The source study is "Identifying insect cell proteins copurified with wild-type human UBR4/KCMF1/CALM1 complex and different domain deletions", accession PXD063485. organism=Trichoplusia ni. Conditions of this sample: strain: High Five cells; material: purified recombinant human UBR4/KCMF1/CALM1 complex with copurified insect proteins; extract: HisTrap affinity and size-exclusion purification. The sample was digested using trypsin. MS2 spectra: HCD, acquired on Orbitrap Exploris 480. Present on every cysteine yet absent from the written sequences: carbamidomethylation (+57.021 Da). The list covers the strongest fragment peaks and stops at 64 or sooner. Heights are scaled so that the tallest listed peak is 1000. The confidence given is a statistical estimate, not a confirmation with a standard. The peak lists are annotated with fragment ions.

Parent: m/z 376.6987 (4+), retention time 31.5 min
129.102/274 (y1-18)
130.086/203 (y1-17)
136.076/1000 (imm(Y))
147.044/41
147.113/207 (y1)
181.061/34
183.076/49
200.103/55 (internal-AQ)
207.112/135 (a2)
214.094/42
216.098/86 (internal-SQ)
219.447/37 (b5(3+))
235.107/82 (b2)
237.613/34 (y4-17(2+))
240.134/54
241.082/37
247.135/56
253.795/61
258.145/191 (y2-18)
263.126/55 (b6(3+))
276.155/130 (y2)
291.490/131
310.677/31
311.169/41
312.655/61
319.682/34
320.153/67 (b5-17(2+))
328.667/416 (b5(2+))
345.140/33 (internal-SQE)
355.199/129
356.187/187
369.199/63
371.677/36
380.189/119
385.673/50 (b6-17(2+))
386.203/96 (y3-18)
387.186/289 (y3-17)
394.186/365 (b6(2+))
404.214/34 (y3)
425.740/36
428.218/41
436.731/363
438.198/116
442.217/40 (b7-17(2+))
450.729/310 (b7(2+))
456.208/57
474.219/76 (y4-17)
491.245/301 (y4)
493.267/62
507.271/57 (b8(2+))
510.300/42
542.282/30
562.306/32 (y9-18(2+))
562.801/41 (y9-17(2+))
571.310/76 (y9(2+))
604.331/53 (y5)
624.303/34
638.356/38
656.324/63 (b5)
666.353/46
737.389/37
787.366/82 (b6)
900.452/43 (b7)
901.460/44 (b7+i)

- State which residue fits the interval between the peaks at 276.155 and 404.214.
  Spacing 128.059 -> glutamine (Q), residue mass 128.059.

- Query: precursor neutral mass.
  First m/z − 1.00728, then × 4: 1502.766 Da.

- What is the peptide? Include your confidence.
  YAQHRMLLSQEK (confidence 99%)

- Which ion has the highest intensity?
  m/z: 136.076 | Ion: imm(Y) | Description: the immonium ion of tyrosine

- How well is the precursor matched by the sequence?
  Theoretical m/z = 376.6989, thus error = -0.5 ppm.